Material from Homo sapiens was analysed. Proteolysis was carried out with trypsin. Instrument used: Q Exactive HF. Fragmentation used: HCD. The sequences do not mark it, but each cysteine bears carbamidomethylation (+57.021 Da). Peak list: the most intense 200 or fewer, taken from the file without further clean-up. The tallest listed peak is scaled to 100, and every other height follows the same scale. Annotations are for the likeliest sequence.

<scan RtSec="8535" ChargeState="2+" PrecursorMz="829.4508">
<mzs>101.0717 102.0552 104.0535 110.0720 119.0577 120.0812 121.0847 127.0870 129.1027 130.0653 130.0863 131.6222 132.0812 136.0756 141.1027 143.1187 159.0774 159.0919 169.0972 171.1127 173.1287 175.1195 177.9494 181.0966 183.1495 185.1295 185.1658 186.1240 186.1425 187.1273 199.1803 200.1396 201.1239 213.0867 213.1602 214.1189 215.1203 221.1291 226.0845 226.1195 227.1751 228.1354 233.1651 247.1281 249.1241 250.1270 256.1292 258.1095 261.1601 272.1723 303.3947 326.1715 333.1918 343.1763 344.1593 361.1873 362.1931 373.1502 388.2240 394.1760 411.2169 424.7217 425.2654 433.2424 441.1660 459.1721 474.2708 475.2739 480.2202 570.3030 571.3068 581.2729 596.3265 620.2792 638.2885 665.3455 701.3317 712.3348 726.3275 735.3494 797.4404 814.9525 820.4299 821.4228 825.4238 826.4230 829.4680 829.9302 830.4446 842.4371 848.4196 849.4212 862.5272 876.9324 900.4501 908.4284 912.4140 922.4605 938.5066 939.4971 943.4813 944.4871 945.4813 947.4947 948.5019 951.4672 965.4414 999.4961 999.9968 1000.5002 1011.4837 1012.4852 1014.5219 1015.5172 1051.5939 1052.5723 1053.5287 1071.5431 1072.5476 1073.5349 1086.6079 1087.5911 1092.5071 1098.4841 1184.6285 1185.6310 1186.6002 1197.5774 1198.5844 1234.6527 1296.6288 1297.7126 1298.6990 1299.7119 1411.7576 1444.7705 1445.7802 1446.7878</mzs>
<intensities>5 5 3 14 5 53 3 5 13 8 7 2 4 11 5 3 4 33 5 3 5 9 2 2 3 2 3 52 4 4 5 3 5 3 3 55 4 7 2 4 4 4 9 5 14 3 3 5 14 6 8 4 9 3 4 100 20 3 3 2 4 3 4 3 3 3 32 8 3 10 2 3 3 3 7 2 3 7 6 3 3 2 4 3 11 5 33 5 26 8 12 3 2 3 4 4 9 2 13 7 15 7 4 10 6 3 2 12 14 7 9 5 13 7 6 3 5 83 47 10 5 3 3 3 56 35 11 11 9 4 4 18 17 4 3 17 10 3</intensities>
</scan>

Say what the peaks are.
  247.1281 y2 +ID
  842.4371 y7
  943.4813 y8 +T
  1014.5219 y9 +A
  1071.5431 y10 +G
  1184.6285 y11 +I
  1297.7126 y12 +I
  1444.7705 y13 +F
  214.1189 b2 +NV
  361.1873 b3 +F
  474.2708 b4 +I
  1086.6079 b10
  1411.7576 b13 +PDI
  1053.5287 y10-H2O
  343.1763 b3-H2O
  344.1593 b3-NH3
  186.1240 a2
  333.1918 a3
  143.1187 int. IG-CO
  171.1127 int. IG
  199.1803 int. II-CO
  213.0867 int. PD
  227.1751 int. II
  233.1651 int. FI-CO
  261.1601 int. FI
  326.1715 int. PDI
  120.0812 immonium F
  121.0847 immonium F isotope
  187.1273 a2 isotope
  215.1203 b2 isotope
  362.1931 b3 isotope
  475.2739 b4 isotope
  944.4871 y8 isotope
  1015.5172 y9 isotope
  1072.5476 y10 isotope
  1185.6310 y11 isotope
  1445.7802 y13 isotope
  1446.7878 y13 2nd isotope

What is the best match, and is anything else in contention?
#1 NVFIIGATNRPDIID (confidence 99%)

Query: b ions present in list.
b2, b3, b4, b10 and b13.

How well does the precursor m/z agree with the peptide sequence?
The calculated m/z is 829.4490, so the error is +2.1 ppm.